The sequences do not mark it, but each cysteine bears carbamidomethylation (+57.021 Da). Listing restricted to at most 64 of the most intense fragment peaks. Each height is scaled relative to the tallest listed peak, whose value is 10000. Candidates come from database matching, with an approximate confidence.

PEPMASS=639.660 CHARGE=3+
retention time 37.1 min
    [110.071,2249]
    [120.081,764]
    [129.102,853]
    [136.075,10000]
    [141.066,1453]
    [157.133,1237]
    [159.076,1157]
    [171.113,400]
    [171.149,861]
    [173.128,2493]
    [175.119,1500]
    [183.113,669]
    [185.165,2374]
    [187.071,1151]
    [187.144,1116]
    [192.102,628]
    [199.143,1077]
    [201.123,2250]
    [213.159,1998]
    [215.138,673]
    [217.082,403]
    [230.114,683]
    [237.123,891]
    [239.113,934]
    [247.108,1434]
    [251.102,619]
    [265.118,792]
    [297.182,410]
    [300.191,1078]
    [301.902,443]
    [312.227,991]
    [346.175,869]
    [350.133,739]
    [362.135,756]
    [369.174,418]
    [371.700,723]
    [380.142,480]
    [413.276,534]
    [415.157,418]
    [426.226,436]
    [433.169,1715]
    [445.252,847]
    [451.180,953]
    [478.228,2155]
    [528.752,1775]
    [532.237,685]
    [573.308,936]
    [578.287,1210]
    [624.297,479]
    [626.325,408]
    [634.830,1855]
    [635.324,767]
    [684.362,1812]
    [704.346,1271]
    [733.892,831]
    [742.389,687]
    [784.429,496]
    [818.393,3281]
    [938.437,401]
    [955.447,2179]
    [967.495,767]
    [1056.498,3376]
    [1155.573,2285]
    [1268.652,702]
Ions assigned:
- y1, 175.119
- y4, 445.252
- y5, 573.308
- y6, 704.346
- y7, 818.393
- y8, 955.447
- y8++, 478.228
- y9, 1056.498
- y9++, 528.752
- y10, 1155.573
- y10++, 578.287
- y11, 1268.652
- y11++, 634.830
- y12++, 684.362
- y13++, 733.892
- y14++, 784.429
- b2, 187.071
- b3, 350.133
- b4, 451.180
- b4-H2O, 433.169
- b5-H2O, 532.237
- a2, 159.076
- int VV-CO, 171.149
- int TV-CO, 173.128
- int TV-H2O, 183.113
- int VI-CO, 185.165
- int VV, 199.143
- int TV, 201.123
- int VI, 213.159
- int YT-CO, 237.123
- int TH, 239.113
- int YT-H2O, 247.108
- int YT, 265.118
- int TVV, 300.191
- int VVI, 312.227
- int DYT-H2O, 362.135
- int DYT, 380.142
- int TVVI, 413.276
- imm H, 110.071
- imm Y, 136.075
Putative IDs: {"ADYTVVIVTHNMQQAAR": 0.99}
Modified residues: none | Elemental formula: C82H133N25O26S | Monoisotopic mass: 1915.9574 Da | Share of listed intensity explained: 80% | Bonds covered: 13 of 16 | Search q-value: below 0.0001

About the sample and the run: Peptides were produced with trypsin as the protease. Instrument: Q Exactive; fragmentation: HCD.